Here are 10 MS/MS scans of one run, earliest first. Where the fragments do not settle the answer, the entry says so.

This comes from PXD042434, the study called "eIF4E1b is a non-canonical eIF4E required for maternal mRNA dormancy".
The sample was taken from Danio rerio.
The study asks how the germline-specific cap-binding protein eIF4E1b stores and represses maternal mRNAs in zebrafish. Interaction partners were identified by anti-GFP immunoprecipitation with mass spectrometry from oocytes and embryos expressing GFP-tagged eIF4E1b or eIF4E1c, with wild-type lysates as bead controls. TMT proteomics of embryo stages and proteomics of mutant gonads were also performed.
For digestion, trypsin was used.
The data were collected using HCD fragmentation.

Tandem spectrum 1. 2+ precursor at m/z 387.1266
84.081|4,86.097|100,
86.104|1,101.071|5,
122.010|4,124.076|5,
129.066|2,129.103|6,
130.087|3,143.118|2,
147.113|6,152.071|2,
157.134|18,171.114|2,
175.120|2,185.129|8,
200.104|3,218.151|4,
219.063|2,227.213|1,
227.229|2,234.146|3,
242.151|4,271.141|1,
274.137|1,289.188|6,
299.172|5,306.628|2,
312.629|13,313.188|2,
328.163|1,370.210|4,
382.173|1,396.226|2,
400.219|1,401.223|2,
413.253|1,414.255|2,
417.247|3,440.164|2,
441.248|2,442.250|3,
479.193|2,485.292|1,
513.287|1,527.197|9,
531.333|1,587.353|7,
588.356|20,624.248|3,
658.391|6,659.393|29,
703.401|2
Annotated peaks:
84.081,immonium K-NH3
122.010,a1
129.103,y1-H2O
130.087,y1-NH3
147.113,y1
219.063,a2
234.146,y2
312.629,y6++
440.164,y4
527.197,y5
624.248,y6
Possible sequences:
  C[+45.9877]PSGC[+45.9877]SK (90%)

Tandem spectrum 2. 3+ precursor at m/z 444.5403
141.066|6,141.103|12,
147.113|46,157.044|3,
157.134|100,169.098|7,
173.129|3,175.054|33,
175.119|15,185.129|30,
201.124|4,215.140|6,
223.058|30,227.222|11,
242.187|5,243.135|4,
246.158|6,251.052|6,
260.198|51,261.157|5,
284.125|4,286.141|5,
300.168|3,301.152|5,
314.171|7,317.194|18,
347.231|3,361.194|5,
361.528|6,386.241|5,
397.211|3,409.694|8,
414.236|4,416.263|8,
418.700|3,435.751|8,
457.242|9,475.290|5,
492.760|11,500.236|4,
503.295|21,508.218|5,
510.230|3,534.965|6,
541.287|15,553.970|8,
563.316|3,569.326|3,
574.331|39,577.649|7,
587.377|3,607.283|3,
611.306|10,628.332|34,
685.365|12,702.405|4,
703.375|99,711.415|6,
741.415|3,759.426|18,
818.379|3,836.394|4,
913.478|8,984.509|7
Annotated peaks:
147.113,y1
223.058,a2
251.052,b2
347.231,y3
361.194,y10+++
361.528,y10+++ isotope
457.242,y8++
475.290,y4
492.760,y9++
541.287,y10++
711.415,y6
913.478,y8
984.509,y9
Possible sequences:
  TC[+45.9877]PASDHVQTVK (75%)

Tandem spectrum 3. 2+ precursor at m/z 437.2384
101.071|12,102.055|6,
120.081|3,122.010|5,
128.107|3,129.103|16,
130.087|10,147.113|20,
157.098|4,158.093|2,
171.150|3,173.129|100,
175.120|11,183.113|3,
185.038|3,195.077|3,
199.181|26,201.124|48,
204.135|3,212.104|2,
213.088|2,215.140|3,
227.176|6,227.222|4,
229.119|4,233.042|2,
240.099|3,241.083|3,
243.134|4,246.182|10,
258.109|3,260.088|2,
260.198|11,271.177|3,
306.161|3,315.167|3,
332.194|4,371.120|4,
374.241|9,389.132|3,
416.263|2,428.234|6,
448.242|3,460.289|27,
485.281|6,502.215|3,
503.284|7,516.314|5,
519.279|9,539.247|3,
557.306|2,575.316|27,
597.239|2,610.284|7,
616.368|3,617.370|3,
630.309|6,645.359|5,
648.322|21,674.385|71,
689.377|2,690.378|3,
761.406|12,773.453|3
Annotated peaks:
101.071,a1
102.055,immonium E
129.103,y1-H2O
130.087,y1-NH3
147.113,y1
240.099,b2-H2O
241.083,b2-NH3
246.182,y2
258.109,b2
374.241,y4
428.234,p-H2O++
503.284,y5
539.247,b5-H2O
610.284,b6-H2O
616.368,y6
Possible sequences:
  QELEGAVK (99%)
PTMs: none; Cleavages seen: 5 of 7; Order taken from the database: Q1-E2, G5-A6

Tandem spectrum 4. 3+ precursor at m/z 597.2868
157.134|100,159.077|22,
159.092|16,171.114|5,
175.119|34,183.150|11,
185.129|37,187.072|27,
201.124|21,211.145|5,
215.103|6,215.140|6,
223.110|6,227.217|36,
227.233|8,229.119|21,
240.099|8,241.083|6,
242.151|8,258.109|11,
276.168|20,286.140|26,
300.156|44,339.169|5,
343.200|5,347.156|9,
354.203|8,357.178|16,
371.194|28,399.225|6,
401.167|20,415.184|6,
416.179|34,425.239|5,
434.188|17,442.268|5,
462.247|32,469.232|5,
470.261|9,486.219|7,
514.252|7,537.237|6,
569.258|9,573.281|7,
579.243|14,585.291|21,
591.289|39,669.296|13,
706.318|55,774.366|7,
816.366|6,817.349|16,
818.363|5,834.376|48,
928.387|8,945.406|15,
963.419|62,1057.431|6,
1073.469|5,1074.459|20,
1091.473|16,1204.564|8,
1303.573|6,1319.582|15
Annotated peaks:
157.134,a2
159.077,internal-DA-CO
159.092,immonium W
171.114,internal-AV
175.119,y1
185.129,b2
187.072,internal-DA
201.124,internal-LD-CO
215.103,internal-VD
229.119,internal-LD
240.099,internal-QE-H2O
242.151,internal-LQ
258.109,internal-QE
276.168,y2
286.140,internal-DAV
300.156,b3
343.200,a4
357.178,internal-DLQ
371.194,b4
399.225,internal-LDAV
401.167,internal-DAVD
442.268,a5
462.247,y3
470.261,b5
486.219,internal-DLQE
537.237,y8-H2O++
573.281,y4-H2O
585.291,b6
591.289,y4
706.318,y5
816.366,y6-H2O
817.349,y6-NH3
834.376,y6
945.406,y7-H2O
963.419,y7
1073.469,y8-H2O
1074.459,y8-NH3
1091.473,y8
1204.564,y9
1319.582,y10
Possible sequences:
  ALDAVDLQEQDEWTR via the M+1 peak (99%)
PTMs: none; Cleavages seen: 13 of 14; Order taken from the database: A1-L2

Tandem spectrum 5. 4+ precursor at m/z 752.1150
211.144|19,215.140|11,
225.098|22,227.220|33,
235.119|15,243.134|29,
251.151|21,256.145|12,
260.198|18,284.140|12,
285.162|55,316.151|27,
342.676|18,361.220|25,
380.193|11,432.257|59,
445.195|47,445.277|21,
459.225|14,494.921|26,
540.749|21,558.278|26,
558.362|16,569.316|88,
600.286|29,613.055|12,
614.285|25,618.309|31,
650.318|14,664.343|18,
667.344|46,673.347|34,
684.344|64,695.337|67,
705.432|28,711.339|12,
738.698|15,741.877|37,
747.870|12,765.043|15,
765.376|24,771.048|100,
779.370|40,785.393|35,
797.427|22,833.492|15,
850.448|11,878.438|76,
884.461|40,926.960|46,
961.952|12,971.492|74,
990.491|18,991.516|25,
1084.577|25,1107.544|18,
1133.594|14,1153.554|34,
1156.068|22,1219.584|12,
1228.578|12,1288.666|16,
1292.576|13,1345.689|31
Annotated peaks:
215.140,internal-LE-CO
225.098,internal-SH
235.119,internal-HP
243.134,internal-LE
251.151,internal-LH
256.145,internal-PW-CO
284.140,internal-PW
285.162,y5++
316.151,b3
342.676,y6++
361.220,y3
380.193,internal-ELH
432.257,y4
445.195,b4
459.225,internal-PPTY
494.921,y14+++
558.278,b5
569.316,y5
618.309,y17+++
664.343,y13-H2O++
667.344,a6
673.347,y13++
684.344,y6
695.337,b6
738.698,y20+++
741.877,y14++
747.870,p-NH3++++
771.048,y21+++
785.393,y15++
797.427,y7
878.438,y16++
884.461,y8
926.960,y17++
971.492,y9
990.491,b9
1084.577,y10
1107.544,y20++
1153.554,b10
1156.068,y21++
1288.666,y12
1345.689,y13
Possible sequences:
  SDLELHPPTYPWSHGGFLSSLDHASVR (90%)
PTMs: none; Cleavages seen: 20 of 26; Order taken from the database: S1-L3, P8-T9, G16-F17, S25-R27

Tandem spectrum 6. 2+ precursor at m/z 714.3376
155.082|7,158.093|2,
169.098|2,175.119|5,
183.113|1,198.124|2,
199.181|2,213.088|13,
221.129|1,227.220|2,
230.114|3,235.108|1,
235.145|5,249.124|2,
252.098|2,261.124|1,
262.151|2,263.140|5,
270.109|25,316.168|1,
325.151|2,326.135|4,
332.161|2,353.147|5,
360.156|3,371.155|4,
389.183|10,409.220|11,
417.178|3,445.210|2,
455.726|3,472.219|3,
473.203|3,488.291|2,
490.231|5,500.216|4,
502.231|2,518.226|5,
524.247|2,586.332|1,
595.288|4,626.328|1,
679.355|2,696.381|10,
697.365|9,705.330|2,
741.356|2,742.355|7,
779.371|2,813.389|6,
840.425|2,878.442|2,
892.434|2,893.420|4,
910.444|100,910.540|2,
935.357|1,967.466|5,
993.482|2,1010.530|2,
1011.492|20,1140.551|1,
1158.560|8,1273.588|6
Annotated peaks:
155.082,b2
158.093,y1-NH3
169.098,internal-PA
175.119,y1
213.088,internal-PD
221.129,internal-FT-CO
235.108,internal-FS
249.124,internal-FT
252.098,b3-H2O
262.151,y2
270.109,b3
316.168,internal-PAF
360.156,internal-PDF
389.183,a4
409.220,y3
417.178,b4
455.726,y8++
490.231,a5
500.216,b5-H2O
502.231,internal-PAFAD
518.226,b5
524.247,y4
595.288,y5
705.330,p-H2O++
742.355,y6
813.389,y7
892.434,y8-H2O
893.420,y8-NH3
910.444,y8
993.482,y9-H2O
1011.492,y9
1140.551,y10-H2O
1158.560,y10
1273.588,y11
Possible sequences:
  GPDFTPAFADFSR (99%)
PTMs: none; Cleavages seen: 11 of 12; Order taken from the database: G1-P2

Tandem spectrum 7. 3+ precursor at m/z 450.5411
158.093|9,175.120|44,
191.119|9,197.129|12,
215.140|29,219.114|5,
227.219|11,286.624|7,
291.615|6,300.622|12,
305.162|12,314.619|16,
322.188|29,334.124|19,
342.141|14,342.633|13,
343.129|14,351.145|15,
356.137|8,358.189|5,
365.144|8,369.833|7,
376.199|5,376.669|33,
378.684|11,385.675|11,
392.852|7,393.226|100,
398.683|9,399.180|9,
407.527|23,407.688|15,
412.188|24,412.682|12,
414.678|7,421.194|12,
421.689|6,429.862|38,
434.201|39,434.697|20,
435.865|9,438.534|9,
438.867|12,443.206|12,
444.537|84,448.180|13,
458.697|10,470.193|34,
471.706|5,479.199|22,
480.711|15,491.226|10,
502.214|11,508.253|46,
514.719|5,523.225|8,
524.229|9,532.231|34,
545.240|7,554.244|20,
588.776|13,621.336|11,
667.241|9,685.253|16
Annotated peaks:
158.093,y1-NH3
175.120,y1
215.140,a2
305.162,y2-NH3
322.188,y2
369.833,y9+++
376.199,y3-NH3
393.226,y3
407.527,y10+++
444.537,p-H2O+++
471.706,y8-H2O++
480.711,y8++
491.226,y4-NH3
508.253,y4
545.240,y9-H2O++
554.244,y9++
621.336,y5
Possible sequences:
  ELFAETIDAFR with a calcium ion in place of two protons (+37.947 Da); the site is not settled (90%)

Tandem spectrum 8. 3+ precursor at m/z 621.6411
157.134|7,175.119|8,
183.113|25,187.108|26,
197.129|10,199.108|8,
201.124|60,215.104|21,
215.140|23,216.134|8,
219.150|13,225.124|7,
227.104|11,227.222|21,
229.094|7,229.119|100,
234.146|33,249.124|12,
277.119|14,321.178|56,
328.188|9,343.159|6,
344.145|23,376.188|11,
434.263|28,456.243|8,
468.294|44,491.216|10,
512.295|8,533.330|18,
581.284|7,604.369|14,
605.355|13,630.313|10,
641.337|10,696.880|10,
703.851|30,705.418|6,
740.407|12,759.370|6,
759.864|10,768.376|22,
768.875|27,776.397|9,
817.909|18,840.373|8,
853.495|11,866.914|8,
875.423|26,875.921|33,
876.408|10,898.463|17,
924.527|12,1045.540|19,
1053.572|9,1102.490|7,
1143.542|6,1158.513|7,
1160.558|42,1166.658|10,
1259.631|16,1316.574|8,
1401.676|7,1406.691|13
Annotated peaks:
187.108,internal-DV-CO
201.124,a2
215.104,internal-DV
216.134,y2-H2O
229.119,b2
234.146,y2
249.124,internal-EF-CO
277.119,internal-EF
321.178,y3
328.188,b3
344.145,internal-DVE
376.188,internal-VEF
434.263,y4
491.216,internal-DVEF
533.330,y5
604.369,y6
630.313,y12++
703.851,y13++
705.418,y7
759.370,y14-H2O++
759.864,y14-NH3++
768.376,y14++
768.875,y14++ isotope
817.909,y15++
840.373,b7
866.914,y16-NH3++
875.423,y16++
875.921,y16++ isotope
1143.542,y11-NH3
1158.513,b10
1160.558,y11
1259.631,y12
1406.691,y13
Possible sequences:
  IDVEFVDFGNTAVISSK + a sodium ion in place of a proton (+21.982 Da) (site open) (90%)

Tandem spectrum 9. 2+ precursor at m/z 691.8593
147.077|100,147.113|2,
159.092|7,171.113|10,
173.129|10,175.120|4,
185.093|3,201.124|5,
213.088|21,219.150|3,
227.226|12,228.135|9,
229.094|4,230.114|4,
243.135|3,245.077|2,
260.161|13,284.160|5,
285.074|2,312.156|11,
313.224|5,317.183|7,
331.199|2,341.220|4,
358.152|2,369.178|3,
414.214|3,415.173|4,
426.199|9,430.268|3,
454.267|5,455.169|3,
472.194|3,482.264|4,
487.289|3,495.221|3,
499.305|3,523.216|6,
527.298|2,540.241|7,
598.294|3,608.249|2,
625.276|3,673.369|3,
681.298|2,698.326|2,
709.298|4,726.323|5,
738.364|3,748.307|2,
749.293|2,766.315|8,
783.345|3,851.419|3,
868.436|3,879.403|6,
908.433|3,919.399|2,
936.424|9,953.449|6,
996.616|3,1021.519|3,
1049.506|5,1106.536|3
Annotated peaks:
147.077,y1
159.092,immonium W
171.113,b2
185.093,internal-PD-CO
213.088,internal-PD
228.135,internal-GLG
229.094,internal-NN
243.135,y2-NH3
260.161,y2
312.156,internal-PDV
317.183,y3
341.220,internal-GLGL
358.152,internal-NWG
414.214,internal-WGLG
415.173,internal-NNW
426.199,internal-PDVN
430.268,y4
454.267,a5
472.194,internal-NNWG
482.264,b5
487.289,y5
540.241,internal-PDVNN
673.369,y6
726.323,internal-PDVNNW
879.403,b8-NH3
936.424,b9-NH3
953.449,b9
1049.506,b10-NH3
1106.536,b11-NH3
Possible sequences:
  GLPDVNNWGLGLQ (99%)
PTMs: none; Cleavages seen: 8 of 12; Order taken from the database: G1-L2, P3-V5

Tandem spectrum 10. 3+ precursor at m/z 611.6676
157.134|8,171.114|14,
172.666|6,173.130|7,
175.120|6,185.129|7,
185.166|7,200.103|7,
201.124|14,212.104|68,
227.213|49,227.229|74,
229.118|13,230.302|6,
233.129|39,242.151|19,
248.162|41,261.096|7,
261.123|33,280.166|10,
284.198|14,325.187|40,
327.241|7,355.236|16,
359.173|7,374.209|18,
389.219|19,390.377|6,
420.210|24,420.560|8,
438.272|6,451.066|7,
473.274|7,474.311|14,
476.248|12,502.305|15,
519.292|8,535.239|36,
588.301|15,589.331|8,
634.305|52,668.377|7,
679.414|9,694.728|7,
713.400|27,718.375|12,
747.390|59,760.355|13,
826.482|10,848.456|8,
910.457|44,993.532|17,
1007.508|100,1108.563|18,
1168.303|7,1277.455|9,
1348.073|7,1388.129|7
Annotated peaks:
171.114,b2
242.151,internal-GLA
248.162,y2
284.198,b3
325.187,internal-PNL
327.241,a4
355.236,b4
359.173,internal-FPN
374.209,internal-LPY
389.219,internal-GLAF
420.210,y4
473.274,internal-PYLV
474.311,a5
502.305,b5
535.239,y5
588.301,internal-PYLVD
634.305,y6
713.400,b7
747.390,y7
826.482,b8
910.457,y8
1007.508,y9
Possible sequences:
  LGLAFPNLPYLVDGDTK (75%)